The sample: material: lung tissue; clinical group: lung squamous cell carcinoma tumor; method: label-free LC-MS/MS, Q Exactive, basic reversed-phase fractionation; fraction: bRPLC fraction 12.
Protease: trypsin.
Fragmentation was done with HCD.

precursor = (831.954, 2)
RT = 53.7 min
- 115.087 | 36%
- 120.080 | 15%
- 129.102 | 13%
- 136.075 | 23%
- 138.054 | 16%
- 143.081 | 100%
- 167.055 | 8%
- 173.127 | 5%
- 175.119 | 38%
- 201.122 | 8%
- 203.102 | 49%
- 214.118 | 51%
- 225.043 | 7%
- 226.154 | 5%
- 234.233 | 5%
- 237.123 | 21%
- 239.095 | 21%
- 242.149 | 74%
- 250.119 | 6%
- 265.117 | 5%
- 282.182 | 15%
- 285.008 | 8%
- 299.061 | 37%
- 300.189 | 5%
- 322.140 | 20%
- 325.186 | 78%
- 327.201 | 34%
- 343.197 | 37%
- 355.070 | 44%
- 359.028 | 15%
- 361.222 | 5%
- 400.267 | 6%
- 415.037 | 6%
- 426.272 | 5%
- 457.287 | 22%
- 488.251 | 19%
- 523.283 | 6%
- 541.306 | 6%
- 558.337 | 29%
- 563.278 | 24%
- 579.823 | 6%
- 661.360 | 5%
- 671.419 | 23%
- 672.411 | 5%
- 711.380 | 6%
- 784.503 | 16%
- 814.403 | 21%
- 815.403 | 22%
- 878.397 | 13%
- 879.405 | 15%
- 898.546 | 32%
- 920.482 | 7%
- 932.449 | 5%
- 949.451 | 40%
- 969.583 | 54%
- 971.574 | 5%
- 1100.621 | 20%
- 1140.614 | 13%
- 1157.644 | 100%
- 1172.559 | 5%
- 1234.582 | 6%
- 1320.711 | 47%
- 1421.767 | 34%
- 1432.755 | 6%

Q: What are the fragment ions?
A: a1 (115.087); Imm-Y (136.075); b1 (143.081); int. VT-CO (173.127); y1 (175.119); int. VT (201.122); int. PK (226.154); int. TY-CO (237.123); b2 (242.149); int. TY (265.117); int. TYG (322.140); b3-H2O (325.186); b3 (343.197); y3 (400.267); y4 (457.287); b4-H2O (488.251); y5-NH3 (541.306); y5 (558.337); b5 (563.278); y6 (671.419); y13^2+ (711.380); y7 (784.503); b8 (879.405); y8 (898.546); y9 (969.583); y10 (1100.621); y11-NH3 (1140.614); y11 (1157.644); y12 (1320.711); y13 (1421.767)

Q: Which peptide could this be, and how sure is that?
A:
* [Carbamyl]-VVTYGMANLLTGPKR, probability 0.99

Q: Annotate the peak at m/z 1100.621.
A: Identity of m/z 1100.621: y10 - the last 10 residues (MANLLTGPKR), charge 1+.

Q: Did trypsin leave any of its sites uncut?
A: Uncut after K14; total 1.

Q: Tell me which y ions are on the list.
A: y1, y3, y4, y5, y6, y7, y8, y9, y10, y11, y12 and y13.